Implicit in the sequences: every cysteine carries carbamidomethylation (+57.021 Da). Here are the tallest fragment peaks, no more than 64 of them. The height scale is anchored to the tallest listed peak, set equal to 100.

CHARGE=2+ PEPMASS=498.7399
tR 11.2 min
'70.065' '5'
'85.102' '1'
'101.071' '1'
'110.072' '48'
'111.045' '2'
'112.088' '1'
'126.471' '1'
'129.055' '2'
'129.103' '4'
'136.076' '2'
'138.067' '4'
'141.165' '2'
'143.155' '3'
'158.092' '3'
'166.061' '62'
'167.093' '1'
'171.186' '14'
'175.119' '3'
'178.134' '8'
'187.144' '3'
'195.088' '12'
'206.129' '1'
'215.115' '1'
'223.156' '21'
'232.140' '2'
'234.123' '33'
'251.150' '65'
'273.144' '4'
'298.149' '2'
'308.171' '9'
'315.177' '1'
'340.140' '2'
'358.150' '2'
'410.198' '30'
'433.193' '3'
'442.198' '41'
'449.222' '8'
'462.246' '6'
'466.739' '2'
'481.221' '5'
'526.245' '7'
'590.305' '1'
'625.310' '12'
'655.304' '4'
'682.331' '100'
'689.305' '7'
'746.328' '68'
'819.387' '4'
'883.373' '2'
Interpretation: IHGYFM[Oxidation]GR
Probability: 99%
Intensity explained: 72%; Bond coverage: 6 of 7; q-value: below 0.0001; Order not shown by the fragments: F5-M6
Labelled peaks:
110.072  immonium H
112.088  immonium R-NH3
136.076  immonium Y
158.092  y1-NH3
167.093  internal HG-CO
175.119  y1
195.088  internal HG
215.115  y2-NH3
223.156  a2
232.140  y2
251.150  b2
308.171  b3
315.177  y3-CH4SO
358.150  internal HGY
410.198  y7-CH4SO 2+
442.198  y7 2+
462.246  y4-CH4SO
466.739  precursor-CH4SO 2+
526.245  y4
625.310  y5-CH4SO
682.331  y6-CH4SO
689.305  y5
746.328  y6
819.387  y7-CH4SO

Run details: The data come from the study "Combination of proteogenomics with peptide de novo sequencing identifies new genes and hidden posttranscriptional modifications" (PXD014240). Taxon: Sordaria macrospora. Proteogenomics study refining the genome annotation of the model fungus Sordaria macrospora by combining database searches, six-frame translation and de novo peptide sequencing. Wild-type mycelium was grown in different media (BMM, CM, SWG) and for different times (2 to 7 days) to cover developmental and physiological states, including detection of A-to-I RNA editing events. Conditions of this sample: strain: R19027 (wild type); genotype: wild type; genome: PRJNA391581; material: mycelium; time: 7 days; medium: BMM liquid medium; method: trypsin digestion, pH 8. Cleaved with trypsin.